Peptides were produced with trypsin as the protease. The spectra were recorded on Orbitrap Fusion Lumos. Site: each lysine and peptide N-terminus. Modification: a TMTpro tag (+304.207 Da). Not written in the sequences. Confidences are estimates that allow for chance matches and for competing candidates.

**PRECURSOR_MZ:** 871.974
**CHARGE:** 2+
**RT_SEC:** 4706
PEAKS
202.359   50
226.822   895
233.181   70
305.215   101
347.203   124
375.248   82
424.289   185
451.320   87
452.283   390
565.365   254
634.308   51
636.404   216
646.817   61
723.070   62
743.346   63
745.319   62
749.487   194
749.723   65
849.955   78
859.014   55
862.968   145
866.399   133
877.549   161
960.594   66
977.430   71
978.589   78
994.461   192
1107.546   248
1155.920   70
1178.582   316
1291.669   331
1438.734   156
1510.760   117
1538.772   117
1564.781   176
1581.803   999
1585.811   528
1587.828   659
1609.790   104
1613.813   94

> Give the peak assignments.
  347.203 y3
  634.308 y6
  866.399 y8
  994.461 y9
  1107.546 y10
  1178.582 y11
  1291.669 y12
  452.283 b1
  565.365 b2
  636.404 b3
  749.487 b4
  877.549 b5
  978.589 b6
  977.430 y9-NH3
  424.289 a1
  862.968 p-H2O^2
  305.215 cleaved tag

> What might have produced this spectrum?
FLALQTMGTETAR (firm)

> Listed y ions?
y3, y6, y8, y9, y10, y11 and y12.

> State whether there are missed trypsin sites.
No missed sites.